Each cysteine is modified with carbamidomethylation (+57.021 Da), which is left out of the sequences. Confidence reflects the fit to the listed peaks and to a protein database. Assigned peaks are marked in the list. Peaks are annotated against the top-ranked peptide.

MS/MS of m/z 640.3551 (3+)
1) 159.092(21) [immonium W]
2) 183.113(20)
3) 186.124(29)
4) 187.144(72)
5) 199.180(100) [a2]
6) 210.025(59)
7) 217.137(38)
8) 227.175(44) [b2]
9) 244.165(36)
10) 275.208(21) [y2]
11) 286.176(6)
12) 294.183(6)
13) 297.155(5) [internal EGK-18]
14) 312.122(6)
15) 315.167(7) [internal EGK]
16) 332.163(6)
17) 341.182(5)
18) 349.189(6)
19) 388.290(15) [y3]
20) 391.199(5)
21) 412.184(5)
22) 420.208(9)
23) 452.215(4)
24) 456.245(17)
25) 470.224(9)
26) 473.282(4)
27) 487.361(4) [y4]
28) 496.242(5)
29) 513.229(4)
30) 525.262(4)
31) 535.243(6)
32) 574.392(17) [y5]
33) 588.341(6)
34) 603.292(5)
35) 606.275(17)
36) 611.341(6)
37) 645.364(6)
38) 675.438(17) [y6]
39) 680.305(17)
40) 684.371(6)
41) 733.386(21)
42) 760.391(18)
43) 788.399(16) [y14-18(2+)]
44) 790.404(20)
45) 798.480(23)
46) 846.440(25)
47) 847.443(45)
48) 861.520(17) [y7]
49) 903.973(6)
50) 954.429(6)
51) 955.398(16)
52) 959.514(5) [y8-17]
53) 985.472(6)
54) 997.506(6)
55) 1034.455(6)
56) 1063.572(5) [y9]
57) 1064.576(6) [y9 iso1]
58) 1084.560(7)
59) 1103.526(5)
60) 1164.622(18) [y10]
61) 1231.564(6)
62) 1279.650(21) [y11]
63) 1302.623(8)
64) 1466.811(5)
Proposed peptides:
#1 IIVEGKDTSDWTSVLKK - high
Modifications: none
Chemical formula: C86H143N21O28
Share of listed intensity explained: 34%
Bond coverage: 10 of 16
Residues whose order the peaks leave open: V3-K6, S9-D10

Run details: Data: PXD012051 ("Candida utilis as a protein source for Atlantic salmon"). Taxonomy: Salmo salar. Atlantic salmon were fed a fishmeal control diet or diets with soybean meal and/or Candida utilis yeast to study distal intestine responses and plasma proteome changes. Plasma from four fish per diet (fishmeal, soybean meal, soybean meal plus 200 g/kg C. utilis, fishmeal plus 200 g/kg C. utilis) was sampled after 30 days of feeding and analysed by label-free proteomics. The sample: material: blood plasma. Digestion was done with trypsin. Measurements were performed with Q Exactive as the instrument.